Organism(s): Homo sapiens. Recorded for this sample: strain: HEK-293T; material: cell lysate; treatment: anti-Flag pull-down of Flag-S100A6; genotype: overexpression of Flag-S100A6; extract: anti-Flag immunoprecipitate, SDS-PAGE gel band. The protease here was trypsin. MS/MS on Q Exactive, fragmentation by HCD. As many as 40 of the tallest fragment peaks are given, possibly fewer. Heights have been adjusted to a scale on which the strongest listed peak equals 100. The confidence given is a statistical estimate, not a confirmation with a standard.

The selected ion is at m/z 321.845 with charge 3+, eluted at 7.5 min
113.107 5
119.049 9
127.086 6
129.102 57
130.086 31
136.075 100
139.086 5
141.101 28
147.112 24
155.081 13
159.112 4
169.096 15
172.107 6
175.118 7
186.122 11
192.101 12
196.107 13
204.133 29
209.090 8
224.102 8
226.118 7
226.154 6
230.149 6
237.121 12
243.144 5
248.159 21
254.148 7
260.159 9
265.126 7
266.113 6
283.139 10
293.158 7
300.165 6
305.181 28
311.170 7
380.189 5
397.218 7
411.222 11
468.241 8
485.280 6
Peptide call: (cam)-NKPGVYTK
Confidence: 0.45
Other contenders: NK(cam)PGVYTK (prob. 0.05)
The doubt is over which residue is modified.
Observed mass: 962.513 Da
Peak identities, taking the likeliest candidate: y1-H2O = 129.102; y1-NH3 = 130.086; imm(Y) = 136.075; y1 = 147.112; y2-H2O = 230.149; y2 = 248.159; internal PGV = 254.148; b2-NH3 = 283.139; b2 = 300.165; b3-NH3 = 380.189; b3 = 397.218; y3 = 411.222